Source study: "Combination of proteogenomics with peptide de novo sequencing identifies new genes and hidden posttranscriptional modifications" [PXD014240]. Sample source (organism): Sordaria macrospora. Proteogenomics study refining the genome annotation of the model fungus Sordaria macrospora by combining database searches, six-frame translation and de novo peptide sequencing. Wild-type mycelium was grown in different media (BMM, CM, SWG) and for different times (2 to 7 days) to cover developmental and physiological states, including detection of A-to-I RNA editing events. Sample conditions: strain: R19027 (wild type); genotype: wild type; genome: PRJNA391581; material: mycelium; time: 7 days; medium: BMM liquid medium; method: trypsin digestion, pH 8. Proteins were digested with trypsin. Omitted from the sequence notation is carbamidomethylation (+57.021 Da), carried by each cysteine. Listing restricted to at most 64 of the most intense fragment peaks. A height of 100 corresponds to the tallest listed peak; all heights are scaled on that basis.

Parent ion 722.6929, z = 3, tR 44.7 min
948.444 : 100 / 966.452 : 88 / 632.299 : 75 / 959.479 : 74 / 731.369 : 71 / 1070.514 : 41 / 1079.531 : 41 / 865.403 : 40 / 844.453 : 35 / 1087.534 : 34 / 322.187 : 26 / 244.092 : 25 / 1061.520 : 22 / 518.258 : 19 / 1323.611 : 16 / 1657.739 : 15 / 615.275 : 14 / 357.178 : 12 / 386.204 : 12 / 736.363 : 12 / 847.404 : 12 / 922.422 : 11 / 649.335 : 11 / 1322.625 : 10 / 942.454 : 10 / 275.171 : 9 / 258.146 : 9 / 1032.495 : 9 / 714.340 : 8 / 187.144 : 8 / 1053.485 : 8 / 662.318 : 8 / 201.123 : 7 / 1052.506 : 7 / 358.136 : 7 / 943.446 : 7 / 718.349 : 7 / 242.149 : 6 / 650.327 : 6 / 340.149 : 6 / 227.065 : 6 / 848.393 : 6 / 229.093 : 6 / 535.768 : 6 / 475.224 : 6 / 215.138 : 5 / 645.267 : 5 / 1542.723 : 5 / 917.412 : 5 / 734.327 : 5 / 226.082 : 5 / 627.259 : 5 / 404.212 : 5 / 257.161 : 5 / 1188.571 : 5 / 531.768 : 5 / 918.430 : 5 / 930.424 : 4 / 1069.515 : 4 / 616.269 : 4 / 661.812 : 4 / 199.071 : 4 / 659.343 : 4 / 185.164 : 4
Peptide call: TSDQISPKTFGCLAREAER
Confidence: 60%
Other possibilities: none close
Precursor neutral mass: 2165.057 Da
Assignments:
- 731.369: y6
- 844.453: y7
- 1061.520: y9
- 632.299: b6
- 1322.625: b12
- 661.812: b12++
- 718.349: b13++
- 714.340: y6-NH3
- 1087.534: b10-H2O
- 357.178: internal DQI